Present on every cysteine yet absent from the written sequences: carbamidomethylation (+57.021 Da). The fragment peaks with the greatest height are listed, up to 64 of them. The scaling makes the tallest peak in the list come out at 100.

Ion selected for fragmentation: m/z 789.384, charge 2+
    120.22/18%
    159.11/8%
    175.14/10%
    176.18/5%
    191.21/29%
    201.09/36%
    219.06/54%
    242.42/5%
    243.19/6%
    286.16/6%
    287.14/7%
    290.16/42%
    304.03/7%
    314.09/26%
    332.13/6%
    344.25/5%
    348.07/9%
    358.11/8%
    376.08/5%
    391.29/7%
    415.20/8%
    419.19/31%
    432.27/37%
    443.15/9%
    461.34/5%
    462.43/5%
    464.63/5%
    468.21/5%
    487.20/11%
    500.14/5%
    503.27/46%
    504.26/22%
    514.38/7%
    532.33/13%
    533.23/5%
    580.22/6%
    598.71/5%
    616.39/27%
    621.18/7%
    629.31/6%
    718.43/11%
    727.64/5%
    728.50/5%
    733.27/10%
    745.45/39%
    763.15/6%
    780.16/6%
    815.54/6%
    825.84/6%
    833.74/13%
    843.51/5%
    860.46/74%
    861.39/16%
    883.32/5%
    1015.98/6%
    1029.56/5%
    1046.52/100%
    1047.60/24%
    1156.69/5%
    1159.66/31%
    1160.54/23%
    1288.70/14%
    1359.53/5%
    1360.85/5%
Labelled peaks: 175.14 y1, 432.27 y3, 503.27 y4, 616.39 y5, 745.45 y6, 860.46 y7, 1046.52 y8, 1159.66 y9, 1288.70 y10, 219.06 b2, 290.16 b3, 419.19 b4, 532.33 b5, 718.43 b6, 286.16 y2-H2O, 287.14 y2-NH3, 415.20 y3-NH3, 728.50 y6-NH3, 843.51 y7-NH3, 1029.56 y8-NH3, 201.09 b2-H2O, 514.38 b5-H2O, 815.54 b7-H2O, 191.21 a2, 391.29 a4, 120.22 immonium F, 159.11 immonium W, 533.23 b5 isotope, 861.39 y7 isotope, 1047.60 y8 isotope, 1160.54 y9 isotope
Possible peptides: {"AFAELWDEIAQER": "99%"}
Elemental formula: C71H104N18O23
Bond coverage: 10 of 12
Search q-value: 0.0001
Organism: Methylorubrum extorquens
Neutral mass: 1576.753 Da

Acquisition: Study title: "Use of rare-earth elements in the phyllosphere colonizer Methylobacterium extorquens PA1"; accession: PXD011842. The sample analysed here came from Methylorubrum extorquens PA1. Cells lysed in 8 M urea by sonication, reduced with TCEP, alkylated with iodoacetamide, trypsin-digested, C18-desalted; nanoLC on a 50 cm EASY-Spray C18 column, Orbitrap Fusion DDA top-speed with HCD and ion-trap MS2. The sample: strain: PA1; material: bacterial cells. Proteins were subjected to digestion with trypsin. Peptides were fragmented with HCD and the spectra were recorded on Orbitrap Fusion. Fragment m/z values are accurate only to about 0.5.